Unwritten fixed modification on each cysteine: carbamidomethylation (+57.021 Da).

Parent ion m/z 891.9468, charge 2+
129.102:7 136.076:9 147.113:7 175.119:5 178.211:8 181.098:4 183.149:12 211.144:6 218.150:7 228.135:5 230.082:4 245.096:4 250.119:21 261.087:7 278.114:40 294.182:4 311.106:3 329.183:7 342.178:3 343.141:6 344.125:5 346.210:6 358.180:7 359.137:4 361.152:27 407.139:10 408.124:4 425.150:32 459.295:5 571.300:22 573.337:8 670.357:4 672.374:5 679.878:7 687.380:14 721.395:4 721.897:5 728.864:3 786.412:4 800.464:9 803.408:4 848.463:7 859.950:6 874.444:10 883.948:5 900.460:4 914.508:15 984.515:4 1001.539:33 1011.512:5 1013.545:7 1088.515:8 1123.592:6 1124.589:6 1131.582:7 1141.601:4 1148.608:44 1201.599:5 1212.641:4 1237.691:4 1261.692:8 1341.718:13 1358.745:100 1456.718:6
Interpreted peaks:
y1	147.113
y2	218.150
y3	346.210
y4	459.295
y5	573.337
y6	687.380
y7	800.464
y8	914.508
y9	1001.539
y10	1148.608
y11	1261.692
y12	1358.745
y12^2	679.878
b2	278.114
b3	425.150
y1-H2O	129.102
y3-NH3	329.183
y6-NH3	670.357
y9-NH3	984.515
y10-NH3	1131.582
y12-NH3	1341.718
b2-NH3	261.087
b3-CH4SO	361.152
b3-H2O	407.139
b3-NH3	408.124
a2	250.119
p-CH4SO^2	859.950
internal PI-CO	183.149
internal PI	211.144
internal NL	228.135
internal M(+15.99)P	245.096
internal YM(+15.99)	311.106
internal NLN	342.178
internal M(+15.99)PI	358.180
internal PIFSNL	672.374
Imm-Y	136.076
Putative peptide: NYM(+15.99)PIFSNLNNLQAK
P(correct): 99%
Monoisotopic mass: 1781.8771 Da | Matched intensity: 76%

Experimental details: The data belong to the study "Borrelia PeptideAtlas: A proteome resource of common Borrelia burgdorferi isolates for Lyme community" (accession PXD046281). Source organism: Borreliella burgdorferi.